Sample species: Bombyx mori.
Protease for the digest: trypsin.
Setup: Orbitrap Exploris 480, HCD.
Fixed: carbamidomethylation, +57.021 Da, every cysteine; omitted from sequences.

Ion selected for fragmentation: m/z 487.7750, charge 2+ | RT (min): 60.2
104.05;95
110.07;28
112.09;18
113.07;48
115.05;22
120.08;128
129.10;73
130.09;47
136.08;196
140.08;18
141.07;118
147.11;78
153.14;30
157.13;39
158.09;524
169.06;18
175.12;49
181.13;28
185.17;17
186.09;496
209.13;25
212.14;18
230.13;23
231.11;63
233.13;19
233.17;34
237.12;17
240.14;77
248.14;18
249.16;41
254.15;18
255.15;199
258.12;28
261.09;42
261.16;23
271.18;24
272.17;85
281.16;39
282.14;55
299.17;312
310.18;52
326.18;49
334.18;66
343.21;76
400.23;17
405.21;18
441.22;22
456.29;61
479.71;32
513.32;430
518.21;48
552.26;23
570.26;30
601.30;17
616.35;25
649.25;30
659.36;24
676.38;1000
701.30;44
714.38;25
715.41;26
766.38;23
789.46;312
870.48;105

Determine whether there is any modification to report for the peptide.
None to report.

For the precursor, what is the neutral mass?
973.535 Da [(m/z − 1.00728) × 2].

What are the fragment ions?
175.12  y1
272.17  y2
343.21  y3
456.29  y4
513.32  y5
676.38  y6
789.46  y7
186.09  b2
299.17  b3
255.15  y2-NH3
326.18  y3-NH3
659.36  y6-NH3
169.06  b2-NH3
281.16  b3-H2O
282.14  b3-NH3
158.09  a2
271.18  a3
334.18  IYG internal
405.21  AIYG internal
112.09  immonium R-NH3
136.08  immonium Y

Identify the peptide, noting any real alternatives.
NAIYGLAPR
Estimated probability: 99%

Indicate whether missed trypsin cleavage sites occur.
Zero.

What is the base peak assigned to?
m/z: 676.38 | Ion: y6 | Description: the last 6 residues (YGLAPR), charge 1+

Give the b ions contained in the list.
b2 and b3.

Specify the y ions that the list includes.
y1, y2, y3, y4, y5, y6 and y7.